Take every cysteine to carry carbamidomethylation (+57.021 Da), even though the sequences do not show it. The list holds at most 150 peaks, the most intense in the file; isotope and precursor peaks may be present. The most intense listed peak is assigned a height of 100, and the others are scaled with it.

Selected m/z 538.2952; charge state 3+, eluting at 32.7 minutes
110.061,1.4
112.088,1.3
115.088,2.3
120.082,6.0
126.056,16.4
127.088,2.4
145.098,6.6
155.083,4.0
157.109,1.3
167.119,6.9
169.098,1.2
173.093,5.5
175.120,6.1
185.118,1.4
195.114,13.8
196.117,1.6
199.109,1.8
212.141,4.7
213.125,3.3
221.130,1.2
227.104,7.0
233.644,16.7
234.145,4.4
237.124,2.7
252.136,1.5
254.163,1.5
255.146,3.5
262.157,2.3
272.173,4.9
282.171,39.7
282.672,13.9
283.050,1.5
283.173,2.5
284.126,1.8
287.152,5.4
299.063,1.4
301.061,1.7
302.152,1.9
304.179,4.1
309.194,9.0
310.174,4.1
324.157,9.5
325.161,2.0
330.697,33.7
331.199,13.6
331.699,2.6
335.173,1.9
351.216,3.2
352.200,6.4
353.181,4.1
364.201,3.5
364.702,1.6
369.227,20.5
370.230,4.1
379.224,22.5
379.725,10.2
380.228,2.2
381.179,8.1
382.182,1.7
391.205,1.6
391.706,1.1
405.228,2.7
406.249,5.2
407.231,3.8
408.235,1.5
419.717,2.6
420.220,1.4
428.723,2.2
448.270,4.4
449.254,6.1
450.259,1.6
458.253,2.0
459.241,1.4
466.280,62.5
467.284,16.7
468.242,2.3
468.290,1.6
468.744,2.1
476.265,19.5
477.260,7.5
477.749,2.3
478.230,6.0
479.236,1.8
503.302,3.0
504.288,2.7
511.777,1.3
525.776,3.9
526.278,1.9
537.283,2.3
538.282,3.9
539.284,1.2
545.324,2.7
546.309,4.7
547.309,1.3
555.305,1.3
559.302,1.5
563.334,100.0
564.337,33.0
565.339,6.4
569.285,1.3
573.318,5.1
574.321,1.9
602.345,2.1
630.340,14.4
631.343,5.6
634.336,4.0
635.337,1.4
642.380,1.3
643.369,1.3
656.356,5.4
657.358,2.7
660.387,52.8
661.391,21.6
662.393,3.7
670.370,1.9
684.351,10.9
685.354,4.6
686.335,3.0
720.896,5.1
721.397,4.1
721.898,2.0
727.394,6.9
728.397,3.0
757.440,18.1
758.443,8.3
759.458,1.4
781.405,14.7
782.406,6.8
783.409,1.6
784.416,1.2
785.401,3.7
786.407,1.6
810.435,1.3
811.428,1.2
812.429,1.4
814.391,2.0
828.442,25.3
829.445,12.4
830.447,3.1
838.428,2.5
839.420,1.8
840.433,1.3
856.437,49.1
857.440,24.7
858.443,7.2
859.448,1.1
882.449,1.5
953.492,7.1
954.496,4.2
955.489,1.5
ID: ATFRPGPEPPPPPPR (prob. 0.99)
Formula: C75H113N21O19 | Theoretical neutral mass: 1611.8522 Da | Precursor error: +7.2 ppm | Intensity explained: 83% | Cleavages seen: 12 of 14 | Stretches of unproven order: A1-T2, F3-R4
Fragment matches: {"112.088": "immonium R-NH3", "120.082": "immonium F", "145.098": "a2", "155.083": "b2-H2O", "157.109": "y1-H2O", "167.119": "internal PP-CO", "173.093": "b2", "175.120": "y1", "185.118": "y3++", "195.114": "internal PP", "196.117": "internal PP iso1", "199.109": "internal PE-CO", "227.104": "internal PE", "233.644": "y4++", "234.145": "y4++ iso1", "252.136": "internal PGP", "254.163": "y2-H2O", "255.146": "y2-NH3", "272.173": "y2", "282.171": "y5++", "282.672": "y5++ iso1", "283.173": "y5++ iso2", "284.126": "internal GPE", "302.152": "b3-H2O", "304.179": "internal FR", "324.157": "internal PEP", "325.161": "internal PEP iso1", "330.697": "y6++", "331.199": "y6++ iso1", "331.699": "y6++ iso2", "351.216": "y3-H2O", "352.200": "y3-NH3", "364.201": "b7++", "364.702": "b7++ iso1", "369.227": "y3", "370.230": "y3 iso1", "379.224": "y7++", "379.725": "y7++ iso1", "380.228": "y7++ iso2", "381.179": "internal PGPE", "382.182": "internal PGPE iso1", "405.228": "internal TFR", "408.235": "internal RPGP", "419.717": "b8-H2O++", "420.220": "b8-H2O++ iso1", "428.723": "b8++", "448.270": "y4-H2O", "449.254": "y4-NH3", "450.259": "y4-NH3 iso1", "458.253": "b4-H2O", "459.241": "b4-NH3", "466.280": "y4", "467.284": "y4 iso1", "468.242": "b9-H2O++", "468.290": "y4 iso2", "468.744": "b9-H2O++ iso1", "476.265": "b4", "478.230": "internal PGPEP", "479.236": "internal PGPEP iso1", "511.777": "y10-H2O++", "525.776": "b10++", "526.278": "b10++ iso1", "545.324": "a5", "546.309": "y5-NH3", "547.309": "y5-NH3 iso1", "555.305": "b5-H2O", "563.334": "y5", "564.337": "y5 iso1", "565.339": "y5 iso2", "573.318": "b5", "574.321": "b5 iso1", "602.345": "a6", "630.340": "b6", "631.343": "b6 iso1", "660.387": "y6", "661.391": "y6 iso1", "662.393": "y6 iso2", "720.896": "y13++", "721.397": "y13++ iso1", "721.898": "y13++ iso2", "727.394": "b7", "728.397": "b7 iso1", "757.440": "y7", "758.443": "y7 iso1", "828.442": "a8", "829.445": "a8 iso1", "830.447": "a8 iso2", "838.428": "b8-H2O", "856.437": "b8", "857.440": "b8 iso1", "858.443": "b8 iso2", "859.448": "b8 iso3", "953.492": "b9", "954.496": "b9 iso1"}

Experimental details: The sample under study is from Homo sapiens. Fragmentation used: HCD.